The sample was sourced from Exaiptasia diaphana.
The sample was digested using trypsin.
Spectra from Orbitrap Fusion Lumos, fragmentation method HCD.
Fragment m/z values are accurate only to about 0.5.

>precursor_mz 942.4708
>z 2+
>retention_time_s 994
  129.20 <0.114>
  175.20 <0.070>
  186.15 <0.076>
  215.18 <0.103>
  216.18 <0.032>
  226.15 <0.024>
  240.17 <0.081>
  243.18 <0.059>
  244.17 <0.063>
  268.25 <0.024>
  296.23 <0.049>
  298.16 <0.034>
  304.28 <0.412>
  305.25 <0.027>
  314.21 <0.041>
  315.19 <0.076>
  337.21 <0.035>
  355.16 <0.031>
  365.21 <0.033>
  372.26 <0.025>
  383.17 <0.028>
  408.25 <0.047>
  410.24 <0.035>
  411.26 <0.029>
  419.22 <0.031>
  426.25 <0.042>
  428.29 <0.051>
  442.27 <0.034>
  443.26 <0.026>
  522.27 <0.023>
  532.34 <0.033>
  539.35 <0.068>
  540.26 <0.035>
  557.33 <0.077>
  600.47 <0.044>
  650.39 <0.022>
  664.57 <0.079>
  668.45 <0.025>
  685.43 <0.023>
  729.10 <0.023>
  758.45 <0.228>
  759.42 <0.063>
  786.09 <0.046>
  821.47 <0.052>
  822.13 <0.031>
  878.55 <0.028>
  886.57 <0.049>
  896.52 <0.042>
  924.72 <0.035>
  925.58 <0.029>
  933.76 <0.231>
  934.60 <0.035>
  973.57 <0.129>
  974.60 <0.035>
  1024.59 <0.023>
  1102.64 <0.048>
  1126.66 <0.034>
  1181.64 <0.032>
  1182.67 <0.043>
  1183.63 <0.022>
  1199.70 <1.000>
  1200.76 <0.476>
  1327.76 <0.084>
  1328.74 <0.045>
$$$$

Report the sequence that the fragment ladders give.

With a charge of 2+, the precursor at m/z 942.4708 amounts to 1882.927 Da as a neutral molecule.

The y ions, taken from the C-terminus, build up from water plus a proton (19.018):
y1 175.20: +156.18 = R
y2 304.28: +129.08 = E
y3 419.22: +114.94 = D
y4 532.34: +113.12 = L/I
y6 758.45: +226.11 = a mass that would fit E + P, or L/I + L/I
y7 886.57: +128.12 = K/Q
y8 973.57: +87.00 = S
y9 1102.64: +129.07 = E
y10 1199.70: +97.06 = P
y11 1327.76: +128.06 = K/Q
Gap between the last y ion and the whole peptide (MH+): 556.17 = an unread stretch

b fragments, read from the N-terminus, starting with one proton (1.007):
b2 243.18: +242.17 = a mass that would fit E + L/I, or K/Q + N
b3 314.21: +71.03 = A
b4 428.29: +114.08 = N
b5 557.33: +129.04 = E
b6 685.43: +128.10 = K/Q
b? 1126.66: +441.23 = an unread stretch

Partial sequence: [gap 242.17]ANE(K/Q)PES(K/Q)[gap 226.11]LDER. Leu and Ile weigh the same, so both are written L.

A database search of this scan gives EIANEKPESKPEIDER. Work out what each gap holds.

Gap 242.17 -> EI (242.127)
Gap 226.11 -> PE (226.095)
Calculated mass 1882.927 Da; observed 1882.927 Da.

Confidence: very strong, 99%
Marked peaks: y1+ (175.20); y2+ (304.28); y3+ (419.22); y4+ (532.34); y6+ (758.45); y7+ (886.57); y8+ (973.57); y9+ (1102.64); y10+ (1199.70); y10++ (600.47); y11+ (1327.76); y11++ (664.57); y12++ (729.10); y13++ (786.09); y14++ (821.47); b2+ (243.18); b3+ (314.21); b4+ (428.29); b5+ (557.33); b6+ (685.43); b10+ (1126.66); y10-H2O+ (1181.64); y10-NH3+ (1182.67); b3-H2O+ (296.23); b4-H2O+ (410.24); b5-H2O+ (539.35); b6-NH3+ (668.45); a2+ (215.18); precursor-H2O++ (933.76); y6+ M+1 (759.42); y8+ M+1 (974.60); y10-NH3+ M+1 (1183.63); y10+ M+1 (1200.76); y11+ M+1 (1328.74)